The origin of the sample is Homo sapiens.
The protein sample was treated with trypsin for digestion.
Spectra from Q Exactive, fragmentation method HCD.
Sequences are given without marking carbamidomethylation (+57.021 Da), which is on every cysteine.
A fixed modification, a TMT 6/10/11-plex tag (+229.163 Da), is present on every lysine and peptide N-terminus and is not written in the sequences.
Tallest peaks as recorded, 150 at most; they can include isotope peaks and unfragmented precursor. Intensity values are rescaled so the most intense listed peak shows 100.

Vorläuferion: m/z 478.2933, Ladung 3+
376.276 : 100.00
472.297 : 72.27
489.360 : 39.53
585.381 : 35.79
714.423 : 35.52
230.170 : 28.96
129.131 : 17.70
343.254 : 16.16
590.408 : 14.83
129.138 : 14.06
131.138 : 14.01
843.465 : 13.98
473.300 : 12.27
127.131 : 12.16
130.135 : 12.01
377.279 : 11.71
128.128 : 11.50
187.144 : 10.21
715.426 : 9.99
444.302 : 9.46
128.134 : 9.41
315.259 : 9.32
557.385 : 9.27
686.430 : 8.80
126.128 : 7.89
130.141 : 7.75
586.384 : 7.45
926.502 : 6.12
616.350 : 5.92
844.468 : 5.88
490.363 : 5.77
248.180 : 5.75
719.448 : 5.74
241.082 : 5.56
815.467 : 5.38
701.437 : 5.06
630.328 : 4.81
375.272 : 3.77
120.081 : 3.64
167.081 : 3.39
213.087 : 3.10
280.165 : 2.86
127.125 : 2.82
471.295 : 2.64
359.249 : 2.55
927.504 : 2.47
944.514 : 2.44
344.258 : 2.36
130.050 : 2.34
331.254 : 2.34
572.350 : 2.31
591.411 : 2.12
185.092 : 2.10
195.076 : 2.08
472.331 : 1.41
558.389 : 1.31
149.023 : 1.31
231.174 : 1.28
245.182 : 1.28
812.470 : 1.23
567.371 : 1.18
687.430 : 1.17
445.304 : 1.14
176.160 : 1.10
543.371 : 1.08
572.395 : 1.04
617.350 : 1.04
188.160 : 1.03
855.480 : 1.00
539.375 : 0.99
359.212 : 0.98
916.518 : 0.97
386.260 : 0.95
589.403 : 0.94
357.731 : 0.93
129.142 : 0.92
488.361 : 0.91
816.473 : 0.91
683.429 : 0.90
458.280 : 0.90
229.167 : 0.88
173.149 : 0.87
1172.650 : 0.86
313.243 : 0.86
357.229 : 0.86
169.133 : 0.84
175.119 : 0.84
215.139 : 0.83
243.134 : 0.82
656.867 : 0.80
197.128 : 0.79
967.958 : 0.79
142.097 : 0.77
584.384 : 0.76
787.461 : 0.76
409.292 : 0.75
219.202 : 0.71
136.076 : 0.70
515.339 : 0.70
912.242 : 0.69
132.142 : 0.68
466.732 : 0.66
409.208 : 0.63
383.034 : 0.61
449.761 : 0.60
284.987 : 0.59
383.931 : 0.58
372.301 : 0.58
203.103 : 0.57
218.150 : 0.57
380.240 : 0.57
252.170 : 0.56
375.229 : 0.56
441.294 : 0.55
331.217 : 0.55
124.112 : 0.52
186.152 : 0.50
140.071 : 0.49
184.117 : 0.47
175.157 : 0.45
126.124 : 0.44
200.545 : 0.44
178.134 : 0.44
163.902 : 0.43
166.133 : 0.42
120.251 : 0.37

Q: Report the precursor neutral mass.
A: 1431.858 Da, from (m/z − 1.00728) × 3.

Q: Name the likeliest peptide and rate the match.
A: {"IELEETIK": "99%"}

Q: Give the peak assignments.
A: y1 at 376.276, b2 at 472.297, y2 at 489.360, b3 at 585.381, b4 at 714.423, tag ion at 230.170, tag reporter at 129.131, b1 at 343.254, y3 at 590.408, tag reporter at 129.138, tag reporter at 131.138, b5 at 843.465, b2 13C at 473.300, tag reporter at 127.131, tag reporter at 130.135, y1 13C at 377.279, tag reporter at 128.128, int TI-CO at 187.144, b4 13C at 715.426, a2 at 444.302, tag reporter at 128.134, a1 at 315.259, a3 at 557.385, a4 at 686.430, tag reporter at 126.128, tag reporter at 130.141, b3 13C at 586.384, b6-H2O at 926.502, b5 13C at 844.468, y2 13C at 490.363, y4 at 719.448, a5 at 815.467, y4-H2O at 701.437, tag reporter at 127.125, y1-NH3 at 359.249, b6-H2O 13C at 927.504, b6 at 944.514, b1 13C at 344.258, y3 13C at 591.411, y2-NH3 at 472.331, a3 13C at 558.389, tag ion 13C at 231.174, y2^2 at 245.182, b3-H2O at 567.371, a4 13C at 687.430, a2 13C at 445.304, y3-H2O at 572.395, a6 at 916.518, tag reporter at 129.142, a5 13C at 816.473, int TI at 215.139, int EL at 243.134, int TI-H2O at 197.128, tag reporter 13C at 132.142, tag reporter at 126.124

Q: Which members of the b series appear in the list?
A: b1, b2, b3, b4, b5 and b6.